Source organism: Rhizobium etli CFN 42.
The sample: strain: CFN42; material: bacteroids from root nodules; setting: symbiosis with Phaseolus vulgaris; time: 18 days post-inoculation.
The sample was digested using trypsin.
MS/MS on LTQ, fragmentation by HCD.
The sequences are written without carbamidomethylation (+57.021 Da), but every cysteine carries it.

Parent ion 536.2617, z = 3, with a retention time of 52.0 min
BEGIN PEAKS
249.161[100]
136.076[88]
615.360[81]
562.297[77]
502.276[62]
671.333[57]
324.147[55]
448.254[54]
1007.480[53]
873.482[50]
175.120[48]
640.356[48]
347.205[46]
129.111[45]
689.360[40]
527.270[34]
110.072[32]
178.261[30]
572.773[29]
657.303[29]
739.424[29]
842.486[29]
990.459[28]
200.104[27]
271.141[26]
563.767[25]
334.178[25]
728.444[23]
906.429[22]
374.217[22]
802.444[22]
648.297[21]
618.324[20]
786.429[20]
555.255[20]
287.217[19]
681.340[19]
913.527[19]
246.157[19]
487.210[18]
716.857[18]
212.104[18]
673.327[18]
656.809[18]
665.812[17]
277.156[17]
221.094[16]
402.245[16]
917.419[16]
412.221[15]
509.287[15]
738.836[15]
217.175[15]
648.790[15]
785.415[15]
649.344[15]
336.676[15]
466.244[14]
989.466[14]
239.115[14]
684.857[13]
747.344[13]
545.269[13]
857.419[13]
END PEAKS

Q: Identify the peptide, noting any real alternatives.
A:
1) LYWHTSEQNTTAR	secure

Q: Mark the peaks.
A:
- y1, 175.120
- y2, 246.157
- y3, 347.205
- y4, 448.254
- y5, 562.297
- y8, 906.429
- y9, 1007.480
- y10(2+), 572.773
- y11(2+), 665.812
- y12(2+), 747.344
- b2, 277.156
- b7, 917.419
- y5-NH3, 545.269
- y6-NH3, 673.327
- y6-H2O(2+), 336.676
- y9-H2O, 989.466
- y9-NH3, 990.459
- y10-H2O(2+), 563.767
- y11-H2O(2+), 656.809
- y11-NH3(2+), 657.303
- y12-NH3(2+), 738.836
- a2, 249.161
- internal HT, 239.115
- internal WH, 324.147
- internal YWH, 487.210
- H immonium, 110.072
- Y immonium, 136.076
Probably co-isolated: AQALASEVAGR [z=2] - b2 200.104, b3 271.141, y4 402.245, y6 618.324, y7 689.360, y8 802.444, y9 873.482